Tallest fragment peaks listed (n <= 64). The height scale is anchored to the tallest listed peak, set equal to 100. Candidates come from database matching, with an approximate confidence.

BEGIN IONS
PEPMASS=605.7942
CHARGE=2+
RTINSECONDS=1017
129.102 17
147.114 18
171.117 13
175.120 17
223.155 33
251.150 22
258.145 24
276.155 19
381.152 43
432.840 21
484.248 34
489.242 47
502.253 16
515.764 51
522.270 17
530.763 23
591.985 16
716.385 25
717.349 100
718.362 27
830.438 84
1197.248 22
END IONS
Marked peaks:
mz,ion
717.349,y6
830.438,y7
489.242,y4
381.152,b3
484.248,y8 2+
223.155,int. HI-CO
251.150,int. HI
175.120,y1
Candidate peptides:
* NEHIIDEANR (prob. 0.99)
PTMs: none
Molecular formula: C49H79N17O19
Explained intensity: 55%
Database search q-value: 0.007
Measured neutral mass: 1209.574 Da
Residues whose order the peaks leave open: N1-E2, I5-D6, E7-N9

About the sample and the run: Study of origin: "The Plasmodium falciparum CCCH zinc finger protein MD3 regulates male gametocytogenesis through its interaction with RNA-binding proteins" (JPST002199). Experimental condition: organism: Plasmodium falciparum. The protein sample was treated with trypsin for digestion. The fragmentation method was HCD.